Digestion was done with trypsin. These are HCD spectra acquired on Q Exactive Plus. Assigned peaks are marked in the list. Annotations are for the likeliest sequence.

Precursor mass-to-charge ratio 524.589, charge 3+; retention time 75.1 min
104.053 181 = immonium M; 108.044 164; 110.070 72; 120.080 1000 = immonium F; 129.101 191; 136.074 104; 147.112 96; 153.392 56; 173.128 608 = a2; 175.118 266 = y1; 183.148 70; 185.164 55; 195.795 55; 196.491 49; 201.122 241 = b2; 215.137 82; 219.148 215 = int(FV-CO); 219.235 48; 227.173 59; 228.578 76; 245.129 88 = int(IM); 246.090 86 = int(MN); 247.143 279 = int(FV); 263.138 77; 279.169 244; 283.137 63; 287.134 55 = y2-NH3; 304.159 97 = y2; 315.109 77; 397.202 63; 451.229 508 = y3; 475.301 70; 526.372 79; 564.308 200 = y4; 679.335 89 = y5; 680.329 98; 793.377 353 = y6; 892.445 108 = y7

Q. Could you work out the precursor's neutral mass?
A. 1570.745 Da, calculated as (m/z − 1.00728) × 3.

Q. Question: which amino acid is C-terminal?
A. That is arginine (R).

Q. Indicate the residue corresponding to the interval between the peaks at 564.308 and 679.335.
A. The separation is 115.027, consistent with aspartate (D) at residue mass 115.027.

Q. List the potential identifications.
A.
#1 SIMNSFVNDIFER 0.99

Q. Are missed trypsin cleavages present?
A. Zero missed sites.

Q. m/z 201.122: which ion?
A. For m/z 201.122, the assignment is b2: the first 2 residues (SI), charge 1+.

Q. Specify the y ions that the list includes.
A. y1, y2, y3, y4, y5, y6 and y7.

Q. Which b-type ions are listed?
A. b2.